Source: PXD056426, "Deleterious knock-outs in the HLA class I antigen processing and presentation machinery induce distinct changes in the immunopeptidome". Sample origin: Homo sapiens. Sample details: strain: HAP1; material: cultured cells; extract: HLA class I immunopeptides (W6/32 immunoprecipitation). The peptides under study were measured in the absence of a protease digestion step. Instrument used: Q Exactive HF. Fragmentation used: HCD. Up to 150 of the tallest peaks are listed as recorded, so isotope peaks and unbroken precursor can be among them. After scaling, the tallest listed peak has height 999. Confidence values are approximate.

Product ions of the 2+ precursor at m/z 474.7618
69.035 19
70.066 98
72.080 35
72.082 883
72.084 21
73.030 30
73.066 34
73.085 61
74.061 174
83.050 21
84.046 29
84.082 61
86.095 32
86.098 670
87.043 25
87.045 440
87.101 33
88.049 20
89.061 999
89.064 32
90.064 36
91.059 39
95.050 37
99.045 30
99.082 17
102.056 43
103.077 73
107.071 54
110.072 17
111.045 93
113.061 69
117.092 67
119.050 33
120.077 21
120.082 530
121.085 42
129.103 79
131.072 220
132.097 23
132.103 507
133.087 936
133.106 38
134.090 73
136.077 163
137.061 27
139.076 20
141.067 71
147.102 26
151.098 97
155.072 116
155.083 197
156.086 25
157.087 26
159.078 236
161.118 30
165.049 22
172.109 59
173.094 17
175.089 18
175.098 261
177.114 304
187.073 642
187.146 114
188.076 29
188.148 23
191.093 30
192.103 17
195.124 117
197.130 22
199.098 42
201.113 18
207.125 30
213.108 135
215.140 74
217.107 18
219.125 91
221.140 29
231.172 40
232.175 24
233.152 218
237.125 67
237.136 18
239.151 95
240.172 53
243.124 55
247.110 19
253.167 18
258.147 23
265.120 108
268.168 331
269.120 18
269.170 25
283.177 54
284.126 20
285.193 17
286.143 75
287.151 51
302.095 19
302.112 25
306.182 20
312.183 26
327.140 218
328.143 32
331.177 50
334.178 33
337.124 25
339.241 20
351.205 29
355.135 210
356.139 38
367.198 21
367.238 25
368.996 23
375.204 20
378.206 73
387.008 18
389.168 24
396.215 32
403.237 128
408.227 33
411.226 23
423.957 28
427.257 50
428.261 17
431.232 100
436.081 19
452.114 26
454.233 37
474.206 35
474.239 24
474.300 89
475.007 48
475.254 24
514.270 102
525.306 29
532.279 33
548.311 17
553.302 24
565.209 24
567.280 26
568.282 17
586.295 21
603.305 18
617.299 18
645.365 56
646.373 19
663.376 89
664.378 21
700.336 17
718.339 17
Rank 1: GEVPGLYTL
Chance of being right: 99%
Lower-ranked matches: none found
Modifications: none
Monoisotopic mass: 947.4964 Da
Precursor error: +13.3 ppm
Backbone bonds with an ion: 5 of 8
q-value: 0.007
Protein: Cytoplasmic dynein 2 heavy chain 1 (DYNC2H1, Q8NCM8)
Location: 2733-2741
Organism: Homo sapiens
Precursor neutral mass: 947.509 Da
Residues whose order the peaks leave open: G1-E2, P4-L6
Marked peaks:
70.066,Imm-P
72.080,Imm-V
74.061,Imm-T
84.046,Imm-E-H2O
86.098,Imm-L/I
87.101,Imm-L/I iso1
102.056,Imm-E
132.103,y1
133.106,y1 iso1
136.077,Imm-Y
159.078,a2
187.073,b2
188.076,b2 iso1
215.140,y2-H2O
233.152,y2
258.147,a3
268.168,int(PGL)
269.170,int(PGL) iso1
286.143,b3
334.178,int(GLY)
367.238,int(VPGL)
378.206,y3-H2O
396.215,y3
431.232,int(PGLY)
525.306,a6
532.279,int(PGLYT)
548.311,y5-H2O
553.302,b6
645.365,y6-H2O
646.373,y6-H2O iso1
663.376,y6
664.378,y6 iso1